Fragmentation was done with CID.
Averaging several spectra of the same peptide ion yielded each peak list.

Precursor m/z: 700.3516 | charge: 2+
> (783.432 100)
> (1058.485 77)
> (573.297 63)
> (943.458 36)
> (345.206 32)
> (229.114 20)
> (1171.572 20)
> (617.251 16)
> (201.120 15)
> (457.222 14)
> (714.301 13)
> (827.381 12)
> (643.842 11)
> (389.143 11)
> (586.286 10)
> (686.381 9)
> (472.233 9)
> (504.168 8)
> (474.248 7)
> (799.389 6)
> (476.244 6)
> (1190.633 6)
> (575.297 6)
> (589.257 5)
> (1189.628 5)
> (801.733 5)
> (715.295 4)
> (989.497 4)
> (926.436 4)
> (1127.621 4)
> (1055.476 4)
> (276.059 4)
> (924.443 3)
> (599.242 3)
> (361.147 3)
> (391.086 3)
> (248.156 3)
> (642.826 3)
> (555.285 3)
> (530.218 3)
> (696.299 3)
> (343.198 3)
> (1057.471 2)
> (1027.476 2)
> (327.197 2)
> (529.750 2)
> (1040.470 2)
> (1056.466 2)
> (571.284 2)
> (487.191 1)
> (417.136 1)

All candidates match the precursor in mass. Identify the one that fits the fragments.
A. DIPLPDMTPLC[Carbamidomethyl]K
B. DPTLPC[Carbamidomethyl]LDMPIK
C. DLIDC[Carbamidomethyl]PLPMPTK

(C)

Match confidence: 99%
Peak assignments:
201.120 → a2
229.114 → b2
248.156 → y2
276.059 → DC[Carbamidomethyl] internal
327.197 → y3-18
345.206 → y3
389.143 → IDC[Carbamidomethyl] internal
457.222 → b4
472.233 → y8^2
476.244 → y4
529.750 → y9^2
555.285 → y5-18
573.297 → y5
586.286 → y10^2
589.257 → a5
599.242 → b5-18
617.251 → b5
642.826 → y11^2
686.381 → y6
696.299 → b6-18
714.301 → b6
715.295 → b6 13C
783.432 → y7
799.389 → a7
827.381 → b7
924.443 → b8
926.436 → y8-17
943.458 → y8
1027.476 → a9
1040.470 → y9-18
1055.476 → b9
1056.466 → b9 13C
1057.471 → b9 13C2
1058.485 → y9
1171.572 → y10